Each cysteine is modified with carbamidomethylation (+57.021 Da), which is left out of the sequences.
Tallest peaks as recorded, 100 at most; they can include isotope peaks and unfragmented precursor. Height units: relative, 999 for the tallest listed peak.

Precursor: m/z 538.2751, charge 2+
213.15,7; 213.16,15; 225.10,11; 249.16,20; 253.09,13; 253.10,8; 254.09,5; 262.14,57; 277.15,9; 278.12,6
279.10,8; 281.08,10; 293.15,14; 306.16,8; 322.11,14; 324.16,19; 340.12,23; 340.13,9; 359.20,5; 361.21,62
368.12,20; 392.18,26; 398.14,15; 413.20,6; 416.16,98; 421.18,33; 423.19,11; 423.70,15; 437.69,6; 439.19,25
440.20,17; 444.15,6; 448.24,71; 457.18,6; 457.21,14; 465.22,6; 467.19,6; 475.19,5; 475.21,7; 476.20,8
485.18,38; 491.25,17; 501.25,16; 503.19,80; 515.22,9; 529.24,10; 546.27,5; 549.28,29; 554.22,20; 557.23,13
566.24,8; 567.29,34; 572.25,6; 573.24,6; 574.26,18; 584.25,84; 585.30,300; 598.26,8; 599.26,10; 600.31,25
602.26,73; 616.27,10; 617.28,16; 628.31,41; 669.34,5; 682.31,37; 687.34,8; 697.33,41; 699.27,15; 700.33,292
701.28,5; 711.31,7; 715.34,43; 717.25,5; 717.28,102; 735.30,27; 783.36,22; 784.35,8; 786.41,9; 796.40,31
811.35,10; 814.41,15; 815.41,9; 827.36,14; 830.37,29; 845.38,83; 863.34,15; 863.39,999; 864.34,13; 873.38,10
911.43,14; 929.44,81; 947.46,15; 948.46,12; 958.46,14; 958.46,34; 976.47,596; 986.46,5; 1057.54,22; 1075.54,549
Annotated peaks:
213.16  b2
249.16  LY-CO internal
262.14  y2
277.15  LY internal
279.10  YD internal
293.15  y5 2+
306.16  HSV-H2O internal
322.11  DHS-H2O internal
324.16  HSV internal
340.12  DHS internal
361.21  y3
392.18  LYD internal
416.16  YDH internal
423.19  y7-H2O 2+
439.19  DHSV internal
448.24  y4
465.22  b8 2+
491.25  b4
503.19  YDHS internal
567.29  y5-H2O
585.30  y5
600.31  a5
628.31  b5
682.31  y6-H2O
697.33  b6-H2O
700.33  y6
715.34  b6
786.41  a7
796.40  b7-H2O
814.41  b7
815.41  b7 isotope
845.38  y7-H2O
863.39  y7
911.43  b8-H2O
929.44  b8
958.46  y8-H2O
976.47  y8
1075.54  p
Suggested sequence: VLYDHSVDK [99%]
Elemental formula: C48H74N12O16
Calculated mass: 1074.5346 Da
Mass error: +1.0 ppm
Bonds covered: 8 of 8
Protein's organism: Caulobacter vibrioides
Residues whose order the peaks leave open: none

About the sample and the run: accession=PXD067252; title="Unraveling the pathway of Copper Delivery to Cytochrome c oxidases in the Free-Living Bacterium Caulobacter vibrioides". Sample source (organism): Caulobacter vibrioides NA1000. Recorded for this sample: strain: NA1000; material: whole cells. Digestion was done with trypsin. Data acquired on timsTOF Pro.